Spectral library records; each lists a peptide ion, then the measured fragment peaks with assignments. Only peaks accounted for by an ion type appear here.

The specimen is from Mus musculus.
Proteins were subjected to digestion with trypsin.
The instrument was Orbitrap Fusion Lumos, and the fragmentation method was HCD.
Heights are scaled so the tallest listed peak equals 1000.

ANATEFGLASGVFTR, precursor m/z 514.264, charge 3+
(120.081,288) [imm(F)]
(141.066,111) [AS-H2O internal]
(155.082,41) [AT-H2O internal]
(158.092,90) [a2]
(159.076,29) [AS internal]
(169.061,99) [b2-NH3]
(173.092,28) [AT internal]
(175.119,200) [y1]
(186.087,220) [b2]
(203.103,48) [TE-CO internal]
(205.097,43) [FG internal]
(221.129,51) [FT-CO internal]
(231.098,61) [TE internal]
(231.113,59) [FT-H2O internal]
(244.129,71) [SGV internal]
(249.123,107) [FT internal]
(257.125,60) [b3]
(259.140,144) [y2-NH3]
(276.167,113) [y2]
(318.181,28) [FGL internal]
(340.162,43) [b4-H2O]
(341.146,35) [b4-NH3]
(391.198,26) [SGVF internal]
(406.209,157) [y3-NH3]
(423.235,511) [y3]
(469.205,47) [b5-H2O]
(487.215,38) [b5]
(522.304,174) [y4]
(562.299,28) [y5-NH3]
(579.325,570) [y5]
(648.347,71) [y6-H2O]
(666.357,1000) [y6]
(673.294,84) [b7-H2O]
(674.279,60) [b7-NH3]
(691.305,72) [b7]
(719.384,159) [y7-H2O]
(737.394,652) [y7]
(850.478,74) [y8]
(889.489,85) [y9-H2O]
(907.500,193) [y9]
(1036.557,41) [y10-H2O]
(1054.567,95) [y10]
Match confidence: firm, 99%